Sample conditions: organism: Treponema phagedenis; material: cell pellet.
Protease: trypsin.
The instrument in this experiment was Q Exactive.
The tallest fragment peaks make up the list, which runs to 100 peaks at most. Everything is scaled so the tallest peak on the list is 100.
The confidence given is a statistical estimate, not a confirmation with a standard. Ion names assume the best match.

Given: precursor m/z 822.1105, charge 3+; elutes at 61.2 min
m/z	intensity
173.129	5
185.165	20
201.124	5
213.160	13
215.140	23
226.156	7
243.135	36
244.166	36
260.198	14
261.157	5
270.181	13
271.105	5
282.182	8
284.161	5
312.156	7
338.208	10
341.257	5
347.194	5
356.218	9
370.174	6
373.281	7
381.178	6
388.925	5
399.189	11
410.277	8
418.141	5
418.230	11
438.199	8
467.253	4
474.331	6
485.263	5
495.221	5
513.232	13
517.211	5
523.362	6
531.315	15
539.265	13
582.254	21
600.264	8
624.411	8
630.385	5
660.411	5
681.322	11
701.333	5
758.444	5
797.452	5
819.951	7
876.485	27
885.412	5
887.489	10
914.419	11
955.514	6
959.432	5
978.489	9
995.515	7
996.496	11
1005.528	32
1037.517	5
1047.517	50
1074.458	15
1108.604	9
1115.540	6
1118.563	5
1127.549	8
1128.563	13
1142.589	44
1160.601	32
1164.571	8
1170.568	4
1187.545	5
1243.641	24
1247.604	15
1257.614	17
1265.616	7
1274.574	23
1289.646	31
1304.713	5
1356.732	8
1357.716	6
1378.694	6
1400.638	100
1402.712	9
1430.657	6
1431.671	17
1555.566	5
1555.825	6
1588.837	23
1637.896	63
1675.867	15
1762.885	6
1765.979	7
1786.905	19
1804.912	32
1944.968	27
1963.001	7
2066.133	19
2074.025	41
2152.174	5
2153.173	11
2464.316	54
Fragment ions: 260.20 is y2, 373.28 is y3, 474.33 is y4, 660.41 is y5, 876.49 is y7, 1005.53 is y8, 1142.59 is y9, 1243.64 is y10, 1356.73 is y11, 1637.90 is y14, 1765.98 is y15, 2066.13 is y19, 2153.17 is y20, 312.16 is b3, 399.19 is b4, 513.23 is b6, 600.26 is b7, 995.52 is b11, 1108.60 is b12, 1588.84 is b16, 1675.87 is b17, 1804.91 is b18, 381.18 is b4-H2O, 438.20 is b5-H2O, 495.22 is b6-H2O, 582.25 is b7-H2O, 681.32 is b8-H2O, 978.49 is b11-NH3, 1304.71 is b14-H2O, 1786.91 is b18-H2O, 2074.03 is b20-H2O, 1037.52 is b20-H2O²⁺, 284.16 is a3, 2464.32 is p, 282.18 is PAL internal, 410.28 is KPAL internal
Match: (pyro)-QSISGGSVKPALLTHESEWTLLK
Reliability: 99%
Bonds covered: 17 of 22 | Neutral mass: 2463.310 Da
Probably co-isolated: IVGVSLDEYQFMNK [z=2] - 213.16 is b2, 261.16 is y2, 270.18 is b3, 539.27 is y4, 959.43 is y7, 1074.46 is y8, 1187.55 is y9, 1274.57 is y10, 1430.66 is y12